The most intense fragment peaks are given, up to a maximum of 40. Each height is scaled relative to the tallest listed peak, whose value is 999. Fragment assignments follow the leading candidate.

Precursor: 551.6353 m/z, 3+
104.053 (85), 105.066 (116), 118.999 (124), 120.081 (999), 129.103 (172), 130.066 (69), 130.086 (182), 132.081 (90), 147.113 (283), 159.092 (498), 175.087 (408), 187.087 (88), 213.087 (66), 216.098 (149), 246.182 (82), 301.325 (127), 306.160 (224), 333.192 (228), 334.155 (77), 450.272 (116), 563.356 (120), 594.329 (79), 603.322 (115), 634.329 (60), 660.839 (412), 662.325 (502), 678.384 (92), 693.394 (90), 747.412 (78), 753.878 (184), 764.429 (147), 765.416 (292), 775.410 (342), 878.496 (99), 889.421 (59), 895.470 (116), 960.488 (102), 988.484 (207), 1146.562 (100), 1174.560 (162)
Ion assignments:
147.11 → y1 +K
246.18 → y2 +V
450.27 → y4 +GF
563.36 → y5 +I
678.38 → y6 +D
765.42 → y7 +S
878.50 → y8 +L
662.33 → b5
775.41 → b6 +L
129.10 → y1-H2O
130.09 → y1-NH3
747.41 → y7-H2O
634.33 → a5
120.08 → immonium F
Top candidate: RQFTELLSDIGFVK (0.90)
Calculated mass: 1651.8934 Da
Bonds covered: 8 of 13
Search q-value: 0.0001
Neutral mass: 1651.884 Da
Residues whose order the peaks leave open: R1-E5, G11-F12

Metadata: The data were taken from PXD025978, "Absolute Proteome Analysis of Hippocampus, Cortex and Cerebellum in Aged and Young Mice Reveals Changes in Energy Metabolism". Taxonomy: Mus musculus. Experimental condition: strain: C57BL/10J; extract: SDS lysate, MED FASP LysC and trypsin digest. Digestion was done with trypsin. The instrument was Q Exactive HF, and the fragmentation method was HCD.